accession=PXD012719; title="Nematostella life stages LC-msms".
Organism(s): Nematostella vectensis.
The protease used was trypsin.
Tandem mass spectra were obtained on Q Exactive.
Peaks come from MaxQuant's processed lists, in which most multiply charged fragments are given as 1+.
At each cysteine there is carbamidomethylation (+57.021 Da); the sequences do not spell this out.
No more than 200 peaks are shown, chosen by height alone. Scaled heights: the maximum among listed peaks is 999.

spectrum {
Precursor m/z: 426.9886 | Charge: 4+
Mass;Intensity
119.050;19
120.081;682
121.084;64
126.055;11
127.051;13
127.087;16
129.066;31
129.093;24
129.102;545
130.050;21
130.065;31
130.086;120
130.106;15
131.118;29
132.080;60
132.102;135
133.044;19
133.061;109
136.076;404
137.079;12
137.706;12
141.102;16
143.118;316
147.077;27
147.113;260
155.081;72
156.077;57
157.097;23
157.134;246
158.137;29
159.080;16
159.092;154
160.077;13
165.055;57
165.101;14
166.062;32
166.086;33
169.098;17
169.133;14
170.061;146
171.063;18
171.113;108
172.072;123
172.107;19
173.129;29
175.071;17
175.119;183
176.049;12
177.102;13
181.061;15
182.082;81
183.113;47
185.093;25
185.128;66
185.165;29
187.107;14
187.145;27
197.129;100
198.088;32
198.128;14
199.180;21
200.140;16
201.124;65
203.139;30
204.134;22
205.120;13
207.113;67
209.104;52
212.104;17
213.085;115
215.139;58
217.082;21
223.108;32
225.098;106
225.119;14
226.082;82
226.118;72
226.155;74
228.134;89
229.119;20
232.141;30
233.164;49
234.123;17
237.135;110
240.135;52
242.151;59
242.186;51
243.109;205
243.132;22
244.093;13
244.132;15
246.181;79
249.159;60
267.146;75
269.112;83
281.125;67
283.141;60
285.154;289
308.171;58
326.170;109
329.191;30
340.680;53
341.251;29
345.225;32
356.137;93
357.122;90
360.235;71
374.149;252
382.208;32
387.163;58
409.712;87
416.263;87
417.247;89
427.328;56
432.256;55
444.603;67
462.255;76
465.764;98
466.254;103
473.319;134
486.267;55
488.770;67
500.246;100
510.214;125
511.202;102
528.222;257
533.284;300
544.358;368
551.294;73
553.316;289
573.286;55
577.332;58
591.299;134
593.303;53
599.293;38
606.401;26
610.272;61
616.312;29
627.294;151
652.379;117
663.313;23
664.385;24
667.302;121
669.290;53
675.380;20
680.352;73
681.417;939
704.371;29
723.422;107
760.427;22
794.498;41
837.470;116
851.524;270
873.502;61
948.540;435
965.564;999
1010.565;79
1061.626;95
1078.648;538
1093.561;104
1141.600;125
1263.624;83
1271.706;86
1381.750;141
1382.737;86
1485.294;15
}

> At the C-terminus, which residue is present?
Lysine, symbol K.

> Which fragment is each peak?
147.113 [y1 +K]; 360.235 [y3 +GR]; 473.319 [y4 +L]; 544.358 [y5 +A]; 681.417 [y6 +H]; 794.498 [y7 +I]; 851.524 [y8 +G]; 965.564 [y9 +N]; 1078.648 [y10 +I]; 444.603 [y13 3+ +PGV]; 243.109 [b2 +QN]; 374.149 [b3 +M]; 528.222 [b5 +PG]; 627.294 [b6 +V]; 129.102 [y1-H2O]; 130.086 [y1-NH3]; 172.107 [y3-NH3 2+]; 664.385 [y6-NH3]; 948.540 [y9-NH3]; 1061.626 [y10-NH3]; 225.098 [b2-H2O]; 226.082 [b2-NH3]; 356.137 [b3-H2O]; 357.122 [b3-NH3]; 510.214 [b5-H2O]; 511.202 [b5-NH3]; 610.272 [b6-NH3]; 599.293 [a6]; 127.087 [internal PG-CO]; 143.118 [internal GI-CO]; 155.081 [internal PG]; 157.097 [internal GV]; 157.134 [internal AL-CO]; 171.113 [internal GI]; 172.072 [internal NG]; 185.128 [internal AL]; 200.140 [internal IN-CO]; 209.104 [internal HA]; 228.134 [internal IN]; 242.151 [internal ALG]; 285.154 [internal ING]; 308.171 [internal GIH]; 158.137 [internal AL-CO M+1]

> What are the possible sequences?
QNMPGVINGIHALGRK
Estimated confidence: secure

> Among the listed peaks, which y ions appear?
y1, y3, y4, y5, y6, y7, y8, y9, y10 and y13.

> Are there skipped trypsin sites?
1 left uncut: after R15.